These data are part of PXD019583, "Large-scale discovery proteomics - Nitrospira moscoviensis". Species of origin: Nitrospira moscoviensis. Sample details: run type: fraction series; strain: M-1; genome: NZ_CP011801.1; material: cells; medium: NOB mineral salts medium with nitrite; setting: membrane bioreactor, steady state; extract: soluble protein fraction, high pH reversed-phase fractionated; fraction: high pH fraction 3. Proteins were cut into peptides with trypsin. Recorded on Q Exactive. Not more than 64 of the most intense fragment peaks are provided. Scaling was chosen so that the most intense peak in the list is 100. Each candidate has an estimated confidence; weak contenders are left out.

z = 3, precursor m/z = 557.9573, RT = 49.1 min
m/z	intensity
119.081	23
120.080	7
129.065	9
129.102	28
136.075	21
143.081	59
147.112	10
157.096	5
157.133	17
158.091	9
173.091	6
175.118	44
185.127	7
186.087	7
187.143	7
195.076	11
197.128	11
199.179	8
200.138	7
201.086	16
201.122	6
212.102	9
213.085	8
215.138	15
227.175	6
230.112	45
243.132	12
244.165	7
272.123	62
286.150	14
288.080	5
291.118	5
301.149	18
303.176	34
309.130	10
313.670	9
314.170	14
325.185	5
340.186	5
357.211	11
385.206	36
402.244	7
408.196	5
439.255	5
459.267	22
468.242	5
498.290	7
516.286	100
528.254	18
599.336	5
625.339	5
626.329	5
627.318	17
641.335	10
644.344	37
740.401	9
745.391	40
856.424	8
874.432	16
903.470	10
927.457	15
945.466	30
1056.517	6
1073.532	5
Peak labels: 175.118: y1 +R; 303.176: y3 +GA; 402.244: y4 +V; 459.267: y5 +G; 516.286: y6 +G; 644.344: y7 +Q; 745.391: y8 +T; 874.432: y9 +E; 945.466: y10 +A; 1073.532: y11 +Q; 143.081: b2 +AA; 272.123: b3 +E; 385.206: b4 +L; 498.290: b5 +I; 599.336: b6 +T; 158.091: y1-NH3; 286.150: y3-NH3; 627.318: y7-NH3; 856.424: y9-H2O; 927.457: y10-H2O; 357.211: a4; 129.065: int. GA; 129.102: int. GV-CO; 157.096: int. GV; 173.091: int. AE-CO; 186.087: int. QG; 187.143: int. IT-CO; 197.128: int. IT-H2O; 199.179: int. LI-CO; 201.086: int. AE; 212.102: int. TQ-H2O; 215.138: int. IT; 227.175: int. LI; 230.112: int. TQ; 243.132: int. EL; 301.149: int. TQA; 314.170: int. AEL
Candidates, best first:
  AAELITQAETQGGVGAR (confident, 99%)
Mods: none; Chemical formula: C69H118N22O26; Explained intensity: 77%; Cleavages seen: 14 of 16; Protein: 6-phosphogluconate dehydrogenase (Decarboxylating) (gnd, A0A0K2GAZ1); Protein positions: 32-48; Species: Nitrospira moscoviensis; Observed mass: 1670.850 Da
Probable second peptide in the scan: GNHVGDGQGVGNDIYVITHDR (4+, m/z 556.52): 309.130: b3; 408.196: b4; 641.335: y5; 740.401: y6